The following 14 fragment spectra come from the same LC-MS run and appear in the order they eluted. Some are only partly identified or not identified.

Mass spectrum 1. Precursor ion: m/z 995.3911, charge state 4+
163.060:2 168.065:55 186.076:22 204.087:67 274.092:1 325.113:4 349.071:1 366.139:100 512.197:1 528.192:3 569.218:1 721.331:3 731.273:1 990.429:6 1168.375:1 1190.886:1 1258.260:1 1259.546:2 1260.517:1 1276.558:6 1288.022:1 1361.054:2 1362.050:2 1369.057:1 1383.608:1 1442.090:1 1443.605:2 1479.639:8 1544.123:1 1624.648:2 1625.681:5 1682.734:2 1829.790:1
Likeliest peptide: no confident match

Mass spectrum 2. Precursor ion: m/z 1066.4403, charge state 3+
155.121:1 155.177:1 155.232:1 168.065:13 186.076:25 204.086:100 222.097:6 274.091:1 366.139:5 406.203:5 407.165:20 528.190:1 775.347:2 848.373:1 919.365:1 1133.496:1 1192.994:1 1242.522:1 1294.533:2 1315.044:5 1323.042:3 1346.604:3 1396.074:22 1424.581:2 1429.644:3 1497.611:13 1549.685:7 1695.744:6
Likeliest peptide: N(HexNAc6Hex3Fuc1)VTLHC(cam)TDGSSR (very likely, 90%)
Mass error: +0.6 ppm
Stretches of unproven order: N1-V2, T3-L4, H5-D8, G9-R12
Identified fragments: HexNAc-2H2O oxonium 168.065, HexNAc-H2O oxonium 186.076, HexNAc oxonium 204.086, HexHexNAc oxonium 366.139, y4 406.203, Hex2HexNAc oxonium 528.190, Y1(2+) 775.347, Y1+Fuc(2+) 848.373, y8 919.365, y10 1133.496, Y0 1346.604, Y1 1549.685, Y1+Fuc 1695.744

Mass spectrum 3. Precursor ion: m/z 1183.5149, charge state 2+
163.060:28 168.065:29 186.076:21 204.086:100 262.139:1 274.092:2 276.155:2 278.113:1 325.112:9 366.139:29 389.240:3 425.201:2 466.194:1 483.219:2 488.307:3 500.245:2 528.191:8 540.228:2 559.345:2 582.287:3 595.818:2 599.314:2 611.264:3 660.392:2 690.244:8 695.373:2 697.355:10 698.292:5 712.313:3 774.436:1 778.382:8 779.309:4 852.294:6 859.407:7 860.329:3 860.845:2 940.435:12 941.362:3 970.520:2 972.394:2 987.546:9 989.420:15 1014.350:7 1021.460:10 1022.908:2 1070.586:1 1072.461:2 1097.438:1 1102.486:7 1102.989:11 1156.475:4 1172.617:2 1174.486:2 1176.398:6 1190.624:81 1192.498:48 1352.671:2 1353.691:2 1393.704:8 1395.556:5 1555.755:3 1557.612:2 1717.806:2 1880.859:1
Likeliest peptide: VN(HexNAc2Hex6)NTAVIEK (very likely, 90%)
Mass error: -0.0 ppm
Stretches of unproven order: V1-N2, E8-K9
Identified fragments: HexNAc-2H2O oxonium 168.065, HexNAc-H2O oxonium 186.076, HexNAc oxonium 204.086, y2 276.155, HexHexNAc oxonium 366.139, y3 389.240, b5-17 483.219, y4 488.307, b5 500.245, Hex2HexNAc oxonium 528.191, y5 559.345, b6-17 582.287, Y1(2+) 595.818, b6 599.314, y6 660.392, b7-17 695.373, Y2(2+) 697.355, y7 774.436, Y3(2+) 778.382, Y4(2+) 859.407, Y5(2+) 940.435, Y0 987.546, Y1 1190.624, Y2 1393.704, Y3 1555.755, Y4 1717.806

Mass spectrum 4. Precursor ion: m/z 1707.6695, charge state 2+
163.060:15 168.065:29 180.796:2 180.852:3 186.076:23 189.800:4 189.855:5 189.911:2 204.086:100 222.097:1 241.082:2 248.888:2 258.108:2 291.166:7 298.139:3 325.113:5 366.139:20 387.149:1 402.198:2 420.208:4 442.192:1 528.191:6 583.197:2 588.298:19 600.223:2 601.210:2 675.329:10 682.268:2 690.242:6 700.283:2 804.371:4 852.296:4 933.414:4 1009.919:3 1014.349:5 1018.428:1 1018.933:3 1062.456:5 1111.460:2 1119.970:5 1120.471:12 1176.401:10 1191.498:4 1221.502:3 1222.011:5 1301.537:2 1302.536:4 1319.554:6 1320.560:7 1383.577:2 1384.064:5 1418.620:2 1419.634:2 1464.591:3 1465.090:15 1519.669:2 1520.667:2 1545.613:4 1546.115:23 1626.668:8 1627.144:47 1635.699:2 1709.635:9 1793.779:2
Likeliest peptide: EN(HexNAc2Hex6)GTDTVQEEEESPAEGSK (very likely, 90%)
Mass error: -0.4 ppm
Stretches of unproven order: E1-D5, G17-K19
Identified fragments: HexNAc-2H2O oxonium 168.065, HexNAc-H2O oxonium 186.076, HexNAc oxonium 204.086, QE internal 258.108, y3 291.166, PAE internal 298.139, HexHexNAc oxonium 366.139, QEE internal 387.149, y4-18 402.198, y4 420.208, PAEGS internal 442.192, Hex2HexNAc oxonium 528.191, y6 588.298, b6-18 600.223, b6-17 601.210, y7 675.329, b7-17 700.283, y8 804.371, y9 933.414, Y0(2+) 1018.428, Y0(2+)+i 1018.933, y10 1062.456, Y1(2+) 1119.970, Y1(2+)+i 1120.471, y11 1191.498, Y2(2+) 1221.502, Y2(2+)+i 1222.011, y12-18 1301.537, y12-17 1302.536, y12 1319.554, y12+i 1320.560, y13 1418.620, y13+i 1419.634, Y5(2+) 1464.591, y14 1519.669, y14+i 1520.667, b14 1545.613

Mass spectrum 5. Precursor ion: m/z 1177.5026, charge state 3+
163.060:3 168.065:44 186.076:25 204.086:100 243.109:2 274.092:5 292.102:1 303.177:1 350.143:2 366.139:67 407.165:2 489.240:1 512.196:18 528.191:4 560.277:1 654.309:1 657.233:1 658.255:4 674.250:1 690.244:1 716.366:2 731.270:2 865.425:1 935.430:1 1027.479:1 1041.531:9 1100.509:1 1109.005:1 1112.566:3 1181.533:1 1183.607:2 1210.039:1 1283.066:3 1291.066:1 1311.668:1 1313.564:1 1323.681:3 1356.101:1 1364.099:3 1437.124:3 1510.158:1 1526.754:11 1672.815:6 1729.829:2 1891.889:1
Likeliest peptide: no reliable match

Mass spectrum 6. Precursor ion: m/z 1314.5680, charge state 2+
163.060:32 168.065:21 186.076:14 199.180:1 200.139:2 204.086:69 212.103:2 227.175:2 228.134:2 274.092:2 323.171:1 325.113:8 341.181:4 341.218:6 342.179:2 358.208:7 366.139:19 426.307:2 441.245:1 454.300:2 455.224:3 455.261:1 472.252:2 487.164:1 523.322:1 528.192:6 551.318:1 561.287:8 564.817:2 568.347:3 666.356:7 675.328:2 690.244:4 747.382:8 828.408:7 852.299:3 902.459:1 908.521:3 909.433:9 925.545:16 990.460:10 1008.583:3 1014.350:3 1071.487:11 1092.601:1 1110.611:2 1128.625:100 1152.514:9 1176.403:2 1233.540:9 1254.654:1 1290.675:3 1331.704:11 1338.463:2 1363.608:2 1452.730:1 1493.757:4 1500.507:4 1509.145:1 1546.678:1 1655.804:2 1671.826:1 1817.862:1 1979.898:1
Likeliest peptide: LLNINPN(HexNAc2Hex8)K (very likely, 90%)
Mass error: +0.3 ppm
Stretches of unproven order: P6-K8
Identified fragments: HexNAc-2H2O oxonium 168.065, HexNAc-H2O oxonium 186.076, a2 199.180, LN-28 internal 200.139, HexNAc oxonium 204.086, NP internal 212.103, b2 227.175, LN internal 228.134, y3-17 341.181, b3 341.218, NIN internal 342.179, y3 358.208, HexHexNAc oxonium 366.139, a4 426.307, b4 454.300, y4-17 455.224, LNIN internal 455.261, y4 472.252, Hex2HexNAc oxonium 528.192, b5-17 551.318, Y1(2+) 564.817, b5 568.347, Y2(2+) 666.356, Y3(2+) 747.382, Y4(2+) 828.408, Y5(2+) 909.433, Y0 925.545, Y1 1128.625, Y2 1331.704, Y3 1493.757, Y4 1655.804, Y5 1817.862

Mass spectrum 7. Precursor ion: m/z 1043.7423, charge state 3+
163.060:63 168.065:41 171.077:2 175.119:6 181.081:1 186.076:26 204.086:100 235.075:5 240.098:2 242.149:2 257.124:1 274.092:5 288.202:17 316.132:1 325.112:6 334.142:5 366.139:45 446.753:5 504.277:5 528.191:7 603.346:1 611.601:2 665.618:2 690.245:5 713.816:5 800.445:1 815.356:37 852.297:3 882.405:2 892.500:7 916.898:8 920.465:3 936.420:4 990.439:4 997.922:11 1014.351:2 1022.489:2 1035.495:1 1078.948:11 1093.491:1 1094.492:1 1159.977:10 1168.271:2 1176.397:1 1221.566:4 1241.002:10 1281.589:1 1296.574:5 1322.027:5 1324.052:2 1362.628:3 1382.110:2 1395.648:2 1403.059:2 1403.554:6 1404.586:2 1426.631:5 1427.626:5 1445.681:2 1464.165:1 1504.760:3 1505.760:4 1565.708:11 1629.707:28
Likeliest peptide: M(ox)SVC(cam)TDNVTDLR plus an N-glycan near 1703 Da; its composition is open (very likely, 90%)
Identified fragments: HexNAc-2H2O oxonium 168.065, b2-64 171.077, y1 175.119, HexNAc-H2O oxonium 186.076, HexNAc oxonium 204.086, b2 235.075, y2 288.202, b3-18 316.132, b3 334.142, HexHexNAc oxonium 366.139, y4 504.277, Hex2HexNAc oxonium 528.191, y5 603.346, Y2(3+) 611.601, Y3(3+) 665.618, Y0(2+) 713.816, Y1(2+) 815.356, Y2(2+) 916.898, Y3(2+) 997.922, Y4(2+) 1078.948, y9 1093.491, y9+i 1094.492, Y5(2+) 1159.977, Y0 1426.631, Y0+i 1427.626, Y1 1629.707

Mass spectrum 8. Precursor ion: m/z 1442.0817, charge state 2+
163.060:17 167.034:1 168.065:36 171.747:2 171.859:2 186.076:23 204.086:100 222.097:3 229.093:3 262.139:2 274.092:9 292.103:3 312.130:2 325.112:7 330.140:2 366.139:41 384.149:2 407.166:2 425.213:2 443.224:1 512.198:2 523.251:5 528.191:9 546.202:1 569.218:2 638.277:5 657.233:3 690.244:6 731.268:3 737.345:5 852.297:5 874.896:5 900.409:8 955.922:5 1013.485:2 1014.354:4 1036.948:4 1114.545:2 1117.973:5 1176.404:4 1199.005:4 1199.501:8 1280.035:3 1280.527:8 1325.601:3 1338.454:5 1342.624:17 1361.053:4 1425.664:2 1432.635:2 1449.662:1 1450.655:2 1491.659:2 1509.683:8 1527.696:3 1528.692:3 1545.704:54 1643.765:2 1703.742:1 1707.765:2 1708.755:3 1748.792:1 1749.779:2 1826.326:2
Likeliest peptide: NNTIYVDNFDK carrying about 1541 Da of N-glycan of unsettled composition (very likely, 90%)
Identified fragments: HexNAc-2H2O oxonium 168.065, HexNAc-H2O oxonium 186.076, HexNAc oxonium 204.086, b2 229.093, y2 262.139, b3-18 312.130, b3 330.140, HexHexNAc oxonium 366.139, b4-18 425.213, b4 443.224, y4 523.251, Hex2HexNAc oxonium 528.191, y5 638.277, y6 737.345, Y2(2+) 874.896, y7 900.409, Y3(2+) 955.922, y8 1013.485, Y4(2+) 1036.948, y9 1114.545, Y5(2+) 1117.973, Y0 1342.624, Y1 1545.704, Y2 1748.792

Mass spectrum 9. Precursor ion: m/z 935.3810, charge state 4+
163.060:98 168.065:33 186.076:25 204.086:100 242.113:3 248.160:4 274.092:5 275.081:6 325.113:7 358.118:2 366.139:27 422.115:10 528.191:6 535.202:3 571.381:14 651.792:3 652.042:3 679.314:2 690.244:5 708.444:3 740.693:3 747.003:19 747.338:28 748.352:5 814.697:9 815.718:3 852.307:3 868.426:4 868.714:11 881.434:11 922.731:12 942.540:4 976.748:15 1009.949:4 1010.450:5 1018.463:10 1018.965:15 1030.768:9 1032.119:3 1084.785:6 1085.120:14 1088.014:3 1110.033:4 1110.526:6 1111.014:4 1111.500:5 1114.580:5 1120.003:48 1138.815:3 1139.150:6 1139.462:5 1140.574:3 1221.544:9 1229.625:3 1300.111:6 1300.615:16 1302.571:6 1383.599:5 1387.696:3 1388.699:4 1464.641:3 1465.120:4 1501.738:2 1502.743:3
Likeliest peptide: C(cam)NM(ox)INGTDGDSFHPLITK, glycosylated (about 1703 Da of glycan, composition uncertain) (very likely, 90%)
Identified fragments: HexNAc-2H2O oxonium 168.065, HexNAc-H2O oxonium 186.076, HexNAc oxonium 204.086, y2 248.160, b2 275.081, b3-64 358.118, HexHexNAc oxonium 366.139, b3 422.115, Hex2HexNAc oxonium 528.191, b4 535.202, y5 571.381, Y3(4+) 651.792, Y3(4+)+i 652.042, Y0(3+) 679.314, y6 708.444, Y1(3+) 747.003, Y1(3+)+i 747.338, Y2(3+) 814.697, Y3(3+) 868.714, y16(2+) 881.434, Y4(3+) 922.731, y8 942.540, Y5(3+) 976.748, Y0(2+) 1018.463, Y0(2+)+i 1018.965, y10 1114.580, Y1(2+) 1120.003, Y2(2+) 1221.544, y11 1229.625, Y3(2+) 1302.571, Y4(2+) 1383.599, y13 1387.696, y13+i 1388.699, Y5(2+) 1464.641, y14 1501.738, y14+i 1502.743

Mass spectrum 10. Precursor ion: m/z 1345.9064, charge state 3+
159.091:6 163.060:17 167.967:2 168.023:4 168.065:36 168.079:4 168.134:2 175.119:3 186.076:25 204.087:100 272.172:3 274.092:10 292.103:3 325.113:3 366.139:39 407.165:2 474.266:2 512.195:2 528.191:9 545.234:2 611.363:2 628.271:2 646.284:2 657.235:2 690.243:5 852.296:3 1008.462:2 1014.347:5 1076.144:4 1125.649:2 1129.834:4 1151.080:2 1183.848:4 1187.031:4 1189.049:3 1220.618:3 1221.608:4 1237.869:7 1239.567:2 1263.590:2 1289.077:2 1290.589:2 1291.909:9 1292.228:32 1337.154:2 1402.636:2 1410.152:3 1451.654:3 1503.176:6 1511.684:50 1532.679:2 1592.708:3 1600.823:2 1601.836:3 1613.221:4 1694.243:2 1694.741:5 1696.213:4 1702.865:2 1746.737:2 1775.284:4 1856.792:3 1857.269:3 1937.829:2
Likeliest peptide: GETWATPNC(cam)SEATC(cam)EGNNVISLRPR with an N-glycan of about 1216 Da, composition not settled (very likely, 90%)
Identified fragments: imm. W 159.091, HexNAc-2H2O oxonium 168.065, y1 175.119, HexNAc-H2O oxonium 186.076, HexNAc oxonium 204.087, y2 272.172, HexHexNAc oxonium 366.139, Hex2HexNAc oxonium 528.191, b5 545.234, y5-17 611.363, b6-18 628.271, b6 646.284, y10 1125.649, Y3(3+) 1129.834, Y4(3+) 1183.848, Y5(3+) 1237.869, Y0(2+) 1410.152, Y1(2+) 1511.684, Y2(2+) 1613.221, Y3(2+) 1694.243, Y3(2+)+i 1694.741, Y4(2+) 1775.284

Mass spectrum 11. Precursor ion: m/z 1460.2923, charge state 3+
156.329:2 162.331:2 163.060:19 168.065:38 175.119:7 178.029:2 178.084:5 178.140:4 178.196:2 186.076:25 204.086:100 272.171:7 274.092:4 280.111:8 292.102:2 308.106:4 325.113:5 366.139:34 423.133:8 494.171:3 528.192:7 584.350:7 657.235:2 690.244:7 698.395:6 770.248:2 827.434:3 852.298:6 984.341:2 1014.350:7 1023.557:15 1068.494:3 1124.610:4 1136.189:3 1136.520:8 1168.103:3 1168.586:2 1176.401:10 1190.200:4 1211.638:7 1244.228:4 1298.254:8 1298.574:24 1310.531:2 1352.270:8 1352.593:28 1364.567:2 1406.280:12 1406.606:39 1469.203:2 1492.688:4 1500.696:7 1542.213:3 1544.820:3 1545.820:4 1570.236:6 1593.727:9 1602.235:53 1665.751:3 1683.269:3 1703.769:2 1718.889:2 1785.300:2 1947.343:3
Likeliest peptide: C(cam)FDAM(ox)EVDALNSSHPVSTPVENPAQIR, glycosylated (about 1378 Da of glycan, composition uncertain) (very likely, 90%)
Identified fragments: HexNAc-2H2O oxonium 168.065, y1 175.119, HexNAc-H2O oxonium 186.076, HexNAc oxonium 204.086, a2 280.111, b2 308.106, HexHexNAc oxonium 366.139, b3 423.133, b4 494.171, Hex2HexNAc oxonium 528.192, y5 584.350, y6 698.395, b6 770.248, y7 827.434, b8 984.341, y9 1023.557, Y1(3+) 1068.494, y10 1124.610, Y2(3+) 1136.189, Y2(3+)+i 1136.520, Y3(3+) 1190.200, y11 1211.638, Y4(3+) 1244.228, Y0(2+) 1500.696, y14 1544.820, y14+i 1545.820, Y1(2+) 1602.235, Y2(2+) 1703.769, y16 1718.889

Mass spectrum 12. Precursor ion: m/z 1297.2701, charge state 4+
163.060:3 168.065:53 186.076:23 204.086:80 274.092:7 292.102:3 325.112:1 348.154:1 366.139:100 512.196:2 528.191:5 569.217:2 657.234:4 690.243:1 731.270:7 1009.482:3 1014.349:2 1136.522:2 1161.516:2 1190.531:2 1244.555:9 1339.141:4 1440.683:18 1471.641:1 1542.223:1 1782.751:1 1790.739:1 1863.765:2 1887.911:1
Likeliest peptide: not identified

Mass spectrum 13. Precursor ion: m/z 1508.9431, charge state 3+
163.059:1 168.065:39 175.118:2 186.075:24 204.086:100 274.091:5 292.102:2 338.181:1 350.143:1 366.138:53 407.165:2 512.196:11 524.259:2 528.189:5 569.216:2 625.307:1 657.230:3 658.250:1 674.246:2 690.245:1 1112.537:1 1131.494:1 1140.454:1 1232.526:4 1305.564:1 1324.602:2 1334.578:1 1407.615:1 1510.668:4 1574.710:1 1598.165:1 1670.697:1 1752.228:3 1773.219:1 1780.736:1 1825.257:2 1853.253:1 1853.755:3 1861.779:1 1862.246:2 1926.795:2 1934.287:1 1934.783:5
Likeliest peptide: LGDC(cam)ISEDSYPDGN(HexNAc5Hex5Fuc1NeuAc1)ITWYR selected as M+1 (very likely, 90%)
Stretches of unproven order: L1-Y10, P11-I15
Identified fragments: HexNAc-2H2O oxonium 168.065, y1 175.118, HexNAc-H2O oxonium 186.075, HexNAc oxonium 204.086, NeuAc-H2O oxonium 274.091, NeuAc oxonium 292.102, y2 338.181, HexHexNAc oxonium 366.138, HexHexNAcFuc oxonium 512.196, y3 524.259, Hex2HexNAc oxonium 528.189, y4 625.307, HexHexNAcNeuAc oxonium 657.230, b10 1140.454, Y1(2+) 1232.526, Y1+Fuc(2+) 1305.564

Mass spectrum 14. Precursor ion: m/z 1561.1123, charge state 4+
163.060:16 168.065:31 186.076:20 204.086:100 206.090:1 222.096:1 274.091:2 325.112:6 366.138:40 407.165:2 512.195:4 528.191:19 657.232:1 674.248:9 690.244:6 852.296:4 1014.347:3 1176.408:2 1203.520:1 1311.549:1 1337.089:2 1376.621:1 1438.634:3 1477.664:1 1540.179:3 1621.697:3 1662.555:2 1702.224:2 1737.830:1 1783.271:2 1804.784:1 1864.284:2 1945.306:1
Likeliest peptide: none found

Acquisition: The peptides come from proteins digested with trypsin. Tandem mass spectra were obtained by HCD.